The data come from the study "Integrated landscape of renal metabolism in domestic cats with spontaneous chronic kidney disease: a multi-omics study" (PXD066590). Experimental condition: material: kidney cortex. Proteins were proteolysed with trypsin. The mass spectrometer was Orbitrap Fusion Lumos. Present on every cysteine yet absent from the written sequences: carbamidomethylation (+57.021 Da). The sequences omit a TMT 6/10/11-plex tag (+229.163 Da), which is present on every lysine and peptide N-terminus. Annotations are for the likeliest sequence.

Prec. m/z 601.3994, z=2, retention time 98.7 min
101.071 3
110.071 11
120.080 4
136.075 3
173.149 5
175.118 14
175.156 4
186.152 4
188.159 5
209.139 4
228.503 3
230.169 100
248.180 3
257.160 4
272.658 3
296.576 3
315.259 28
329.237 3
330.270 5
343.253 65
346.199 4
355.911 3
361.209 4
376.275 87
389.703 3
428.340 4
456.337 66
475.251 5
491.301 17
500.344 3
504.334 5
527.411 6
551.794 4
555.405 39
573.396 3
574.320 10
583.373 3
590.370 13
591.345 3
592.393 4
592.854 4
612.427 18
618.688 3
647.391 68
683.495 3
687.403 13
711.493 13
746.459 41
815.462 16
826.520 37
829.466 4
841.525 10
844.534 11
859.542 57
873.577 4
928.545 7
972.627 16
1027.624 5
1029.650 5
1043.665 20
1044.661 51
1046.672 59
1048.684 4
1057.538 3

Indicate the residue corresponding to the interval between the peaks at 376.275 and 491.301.
Taking the difference yields 115.026, in agreement with aspartate (D), residue mass 115.027.

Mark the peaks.
230.169: tag ion; 376.275: y1; 647.391: y4; 456.337: b2; 343.253: b1; 859.542: y6; 746.459: y5; 555.405: b3; 826.520: b6; 315.259: a1; 612.427: b4; 491.301: y2; 711.493: b5; 590.370: y3; 841.525: y6-H2O; 527.411: a3; 592.393: precursor-H2O++; 428.340: a2; 683.495: a5

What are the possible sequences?
LLVGVDK
Probability: 99%
Also possible: none found